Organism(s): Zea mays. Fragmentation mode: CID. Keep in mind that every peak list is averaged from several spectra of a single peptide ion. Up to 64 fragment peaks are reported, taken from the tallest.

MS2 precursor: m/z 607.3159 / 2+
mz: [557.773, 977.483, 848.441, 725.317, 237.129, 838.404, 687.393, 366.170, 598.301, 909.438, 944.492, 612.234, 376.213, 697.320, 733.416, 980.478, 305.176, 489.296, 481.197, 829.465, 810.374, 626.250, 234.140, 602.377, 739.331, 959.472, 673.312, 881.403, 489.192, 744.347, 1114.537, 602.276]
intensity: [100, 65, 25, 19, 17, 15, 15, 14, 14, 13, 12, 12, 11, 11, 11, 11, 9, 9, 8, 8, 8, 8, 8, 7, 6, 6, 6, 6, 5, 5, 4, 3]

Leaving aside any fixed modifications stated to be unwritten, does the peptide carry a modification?
No.

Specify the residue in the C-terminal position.
Lysine, i.e. K.

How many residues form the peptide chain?
Number of residues: 11.

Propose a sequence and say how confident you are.
VHEDMLLAASK - 99%

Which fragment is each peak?
234.140 -> y2, 237.129 -> b2, 305.176 -> y3, 366.170 -> b3, 376.213 -> y4, 481.197 -> b4, 489.192 -> internal EDML, 489.296 -> y5, 557.773 -> y10^2, 598.301 -> precursor-H2O^2, 602.377 -> y6, 612.234 -> b5, 697.320 -> a6, 725.317 -> b6, 733.416 -> y7, 838.404 -> b7, 848.441 -> y8, 909.438 -> b8, 959.472 -> y9-H2O, 977.483 -> y9, 980.478 -> b9, 1114.537 -> y10